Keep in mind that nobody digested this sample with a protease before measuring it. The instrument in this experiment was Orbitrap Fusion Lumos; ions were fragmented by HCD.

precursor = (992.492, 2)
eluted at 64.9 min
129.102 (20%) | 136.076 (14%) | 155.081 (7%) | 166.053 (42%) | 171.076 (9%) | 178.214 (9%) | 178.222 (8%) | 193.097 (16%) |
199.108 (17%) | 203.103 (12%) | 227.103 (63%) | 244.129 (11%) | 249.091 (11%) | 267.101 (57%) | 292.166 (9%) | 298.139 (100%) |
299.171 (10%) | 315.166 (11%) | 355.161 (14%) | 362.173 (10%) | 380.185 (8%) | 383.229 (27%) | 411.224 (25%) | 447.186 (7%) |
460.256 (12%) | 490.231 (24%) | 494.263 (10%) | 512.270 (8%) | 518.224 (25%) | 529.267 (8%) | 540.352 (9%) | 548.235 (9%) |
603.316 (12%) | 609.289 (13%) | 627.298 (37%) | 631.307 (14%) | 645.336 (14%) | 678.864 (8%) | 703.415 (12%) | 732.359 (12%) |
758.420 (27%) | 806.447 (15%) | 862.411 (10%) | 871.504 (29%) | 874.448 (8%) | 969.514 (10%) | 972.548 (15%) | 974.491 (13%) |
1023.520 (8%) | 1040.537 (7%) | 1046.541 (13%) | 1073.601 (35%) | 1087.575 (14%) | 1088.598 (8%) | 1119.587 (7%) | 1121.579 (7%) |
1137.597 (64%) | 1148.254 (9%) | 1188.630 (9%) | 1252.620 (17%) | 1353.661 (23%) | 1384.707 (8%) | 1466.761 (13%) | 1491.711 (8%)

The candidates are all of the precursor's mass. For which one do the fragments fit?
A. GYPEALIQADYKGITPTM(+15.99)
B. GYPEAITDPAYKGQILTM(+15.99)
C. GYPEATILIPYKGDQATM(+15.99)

The answer is GYPEAITDPAYKGQILTM(+15.99), option B.

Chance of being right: 99%
Fragment matches: 298.139 is PEA internal | 1137.597 is y10 | 267.101 is y2 | 166.053 is y1 | 627.298 is PEAITD internal | 1073.601 is y10-CH4SO | 411.224 is PEAI internal | 518.224 is b5 | 490.231 is a5 | 1353.661 is y12 | 1252.620 is y11 | 193.097 is a2 | 806.447 is y7 | 136.076 is Imm-Y | 631.307 is b6 | 645.336 is PAYKGQ internal | 1466.761 is y13 | 603.316 is y5-H2O | 203.103 is y2-CH4SO | 460.256 is PAYK internal | 732.359 is b7 | 249.091 is y2-H2O | 362.173 is y3-H2O | 969.514 is y8 | 299.171 is GQI internal | 1188.630 is y11-CH4SO | 1491.711 is b14 | 1023.520 is y9-NH3 | 512.270 is y9-NH3 2+ | 380.185 is y3 | 1040.537 is y9 | 1119.587 is y10-H2O | 447.186 is b4